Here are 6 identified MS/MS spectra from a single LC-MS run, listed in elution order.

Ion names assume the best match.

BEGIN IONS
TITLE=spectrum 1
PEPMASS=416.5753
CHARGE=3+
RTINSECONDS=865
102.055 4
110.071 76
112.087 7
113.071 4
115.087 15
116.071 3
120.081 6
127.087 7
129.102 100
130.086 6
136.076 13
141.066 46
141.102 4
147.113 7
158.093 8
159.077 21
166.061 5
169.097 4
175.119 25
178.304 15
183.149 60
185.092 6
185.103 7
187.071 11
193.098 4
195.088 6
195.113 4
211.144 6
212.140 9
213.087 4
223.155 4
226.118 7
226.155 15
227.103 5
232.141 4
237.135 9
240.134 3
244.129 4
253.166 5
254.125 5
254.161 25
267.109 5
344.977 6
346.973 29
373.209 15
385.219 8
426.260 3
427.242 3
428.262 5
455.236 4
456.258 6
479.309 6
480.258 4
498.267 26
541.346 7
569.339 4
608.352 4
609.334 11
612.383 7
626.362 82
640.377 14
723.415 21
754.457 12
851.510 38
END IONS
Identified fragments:
y1 147.113
y3 373.209
y5 626.362
y6 754.457
y7 851.510
y7²⁺ 426.260
b2 187.071
y1-H2O 129.102
y1-NH3 130.086
y5-H2O 608.352
y5-NH3 609.334
a2 159.077
PKPR internal 479.309
PRPE internal 480.258
imm(E) 102.055
imm(R-NH3) 112.087
Call: ADPIPKPRPEK - 99%

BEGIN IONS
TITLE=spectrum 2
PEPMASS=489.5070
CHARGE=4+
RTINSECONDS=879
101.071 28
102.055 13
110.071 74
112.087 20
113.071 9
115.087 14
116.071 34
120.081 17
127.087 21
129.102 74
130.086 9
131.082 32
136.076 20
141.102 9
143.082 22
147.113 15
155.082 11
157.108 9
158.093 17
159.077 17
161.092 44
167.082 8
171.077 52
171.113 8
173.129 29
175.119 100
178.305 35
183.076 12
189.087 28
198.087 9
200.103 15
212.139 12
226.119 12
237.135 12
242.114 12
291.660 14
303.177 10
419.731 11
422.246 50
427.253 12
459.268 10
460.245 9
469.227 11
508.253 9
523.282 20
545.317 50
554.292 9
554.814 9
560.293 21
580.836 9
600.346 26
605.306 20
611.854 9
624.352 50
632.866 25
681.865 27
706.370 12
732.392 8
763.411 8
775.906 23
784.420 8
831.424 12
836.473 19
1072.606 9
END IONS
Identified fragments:
y1 175.119
y2 303.177
y5 600.346
y7²⁺ 427.253
y11²⁺ 632.866
y11³⁺ 422.246
y14²⁺ 784.420
y14³⁺ 523.282
b2 189.087
y1-H2O 157.108
y1-NH3 158.093
y7-NH3 836.473
y9-NH3²⁺ 545.317
y10-NH3²⁺ 580.836
y11-NH3²⁺ 624.352
y12-NH3²⁺ 681.865
y13-NH3²⁺ 732.392
y14-NH3²⁺ 775.906
b2-H2O 171.077
b3-H2O 242.114
a2 161.092
SA-CO internal 131.082
SA internal 159.077
AQ internal 200.103
imm(Q) 101.071
imm(R-NH3) 112.087
Call: TSAQSTDSAPRPRPSLQR - 90%
Protein match: Adapter molecule Crk (O3P69_009618, A0AAW0SWB9)
Protein's organism: Scylla paramamosain

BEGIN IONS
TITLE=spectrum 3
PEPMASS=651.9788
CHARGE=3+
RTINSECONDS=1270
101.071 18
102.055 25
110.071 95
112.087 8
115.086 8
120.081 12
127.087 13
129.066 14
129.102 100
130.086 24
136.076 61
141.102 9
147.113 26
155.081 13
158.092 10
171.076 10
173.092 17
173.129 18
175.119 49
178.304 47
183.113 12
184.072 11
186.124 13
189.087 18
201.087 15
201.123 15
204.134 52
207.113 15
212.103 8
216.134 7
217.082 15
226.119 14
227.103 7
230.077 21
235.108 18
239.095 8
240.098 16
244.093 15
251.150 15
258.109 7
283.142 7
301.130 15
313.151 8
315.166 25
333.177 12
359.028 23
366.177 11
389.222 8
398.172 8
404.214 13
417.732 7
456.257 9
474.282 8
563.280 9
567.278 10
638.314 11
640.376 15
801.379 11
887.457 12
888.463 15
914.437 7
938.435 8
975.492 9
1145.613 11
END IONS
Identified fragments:
y1 147.113
y2 204.134
y3 333.177
y4 404.214
y5 567.278
y6 638.314
y7 801.379
y8 938.435
b2 201.123
y1-H2O 129.102
y1-NH3 130.086
y2-H2O 186.124
y3-H2O 315.166
b2-H2O 183.113
a2 173.129
AEG-H2O internal 240.098
AEG internal 258.109
DLH internal 366.177
YAY internal 398.172
imm(Q) 101.071
imm(E) 102.055
imm(H) 110.071
imm(Y) 136.076
Call: ISEQDSKDLHYAYAEGK - 99%
Protein match: Proteasome subunit beta (O3P69_017244, A0AAW0TW87)
Protein's organism: Scylla paramamosain

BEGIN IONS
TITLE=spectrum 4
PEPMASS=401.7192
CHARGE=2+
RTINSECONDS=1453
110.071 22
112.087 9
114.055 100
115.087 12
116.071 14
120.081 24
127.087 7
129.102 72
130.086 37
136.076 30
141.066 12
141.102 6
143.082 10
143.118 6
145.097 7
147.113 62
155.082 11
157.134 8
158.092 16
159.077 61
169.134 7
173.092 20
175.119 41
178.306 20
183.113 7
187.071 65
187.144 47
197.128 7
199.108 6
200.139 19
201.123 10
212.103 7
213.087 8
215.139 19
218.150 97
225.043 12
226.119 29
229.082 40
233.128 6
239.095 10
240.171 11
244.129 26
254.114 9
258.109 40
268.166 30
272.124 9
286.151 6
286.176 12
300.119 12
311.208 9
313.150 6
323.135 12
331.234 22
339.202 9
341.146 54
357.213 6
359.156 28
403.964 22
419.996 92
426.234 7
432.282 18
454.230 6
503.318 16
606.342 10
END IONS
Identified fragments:
y1 147.113
y2 218.150
y3 331.234
y4 432.282
y5 503.318
b1 114.055
b2 229.082
b3 300.119
y1-H2O 129.102
y1-NH3 130.086
y2-H2O 200.139
y2-NH3 201.123
a3 272.124
AAT-H2O internal 226.119
AAT internal 244.129
DAA internal 258.109
ATI-H2O internal 268.166
ATI internal 286.176
AATI internal 357.213
DAAT internal 359.156
Call: (ac)-ADAATIAK - 99%

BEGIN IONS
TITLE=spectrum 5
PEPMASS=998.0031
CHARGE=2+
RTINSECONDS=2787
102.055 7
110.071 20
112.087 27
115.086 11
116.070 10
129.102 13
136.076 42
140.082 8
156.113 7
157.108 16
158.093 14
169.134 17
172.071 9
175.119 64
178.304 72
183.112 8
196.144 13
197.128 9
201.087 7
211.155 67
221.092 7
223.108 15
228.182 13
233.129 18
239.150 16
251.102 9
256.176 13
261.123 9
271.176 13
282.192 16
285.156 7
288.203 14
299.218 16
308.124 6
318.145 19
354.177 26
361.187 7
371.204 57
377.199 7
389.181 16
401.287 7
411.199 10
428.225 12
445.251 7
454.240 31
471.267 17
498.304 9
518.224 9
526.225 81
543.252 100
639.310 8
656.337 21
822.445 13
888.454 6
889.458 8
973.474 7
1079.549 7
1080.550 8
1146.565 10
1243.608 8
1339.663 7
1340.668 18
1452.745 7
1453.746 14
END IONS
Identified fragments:
y1 175.119
y2 288.203
y3 401.287
y7 822.445
y10 1079.549
y12 1339.663
y13 1452.745
b2 256.176
b3 371.204
b4 428.225
b5 543.252
b6 656.337
b9 973.474
y1-H2O 157.108
y1-NH3 158.093
y2-NH3 271.176
y4-NH3 498.304
b2-NH3 239.150
b3-NH3 354.177
b4-NH3 411.199
b5-NH3 526.225
b6-NH3 639.310
a2 228.182
GN internal 172.071
AE internal 201.087
YG internal 221.092
SY-CO internal 223.108
PY-CO internal 233.129
SY internal 251.102
PY internal 261.123
GNI internal 285.156
SYG internal 308.124
PYG internal 318.145
PYGA internal 389.181
PYGAE internal 518.224
imm(E) 102.055
imm(R-NH3) 112.087
imm(Y) 136.076
y10 isotope 1080.550
Call: RVDGDLPYGAESYGNILR - 99%
Protein match: Basement membrane-specific heparan sulfate proteoglycan core protein (O3P69_003490, A0AAW0UMJ9)
Protein's organism: Scylla paramamosain

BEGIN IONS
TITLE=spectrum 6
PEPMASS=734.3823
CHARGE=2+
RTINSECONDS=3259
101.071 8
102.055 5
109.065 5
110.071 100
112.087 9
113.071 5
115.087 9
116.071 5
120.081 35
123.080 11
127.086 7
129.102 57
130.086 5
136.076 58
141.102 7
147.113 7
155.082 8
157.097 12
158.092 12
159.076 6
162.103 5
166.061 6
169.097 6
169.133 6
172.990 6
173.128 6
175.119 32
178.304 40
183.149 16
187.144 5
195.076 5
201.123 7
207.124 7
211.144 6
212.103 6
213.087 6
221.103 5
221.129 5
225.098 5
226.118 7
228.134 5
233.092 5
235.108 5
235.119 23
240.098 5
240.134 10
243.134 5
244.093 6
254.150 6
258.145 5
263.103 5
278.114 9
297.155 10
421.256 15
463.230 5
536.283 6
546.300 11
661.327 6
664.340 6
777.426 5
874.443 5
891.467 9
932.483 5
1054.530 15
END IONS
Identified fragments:
y1 175.119
y3 421.256
y4 536.283
y5 664.340
y6 777.426
y7 891.467
y8 1054.530
b2 157.097
b9 932.483
y1-NH3 158.092
y7-NH3 874.443
b4-H2O 297.155
a2 129.102
VGT-H2O internal 240.134
VGT internal 258.145
imm(Q) 101.071
imm(R-NH3) 112.087
imm(F) 120.081
imm(Y) 136.076
Call: GVGTVYNLQDFVR - 95%
Protein match: Protein N-terminal glutamine amidohydrolase (O3P69_016725, A0AAW0SY99)
Protein's organism: Scylla paramamosain

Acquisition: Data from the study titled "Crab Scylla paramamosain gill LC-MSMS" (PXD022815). organism=Scylla paramamosain. Digestion: trypsin. Acquisition: HCD on Orbitrap Fusion Lumos.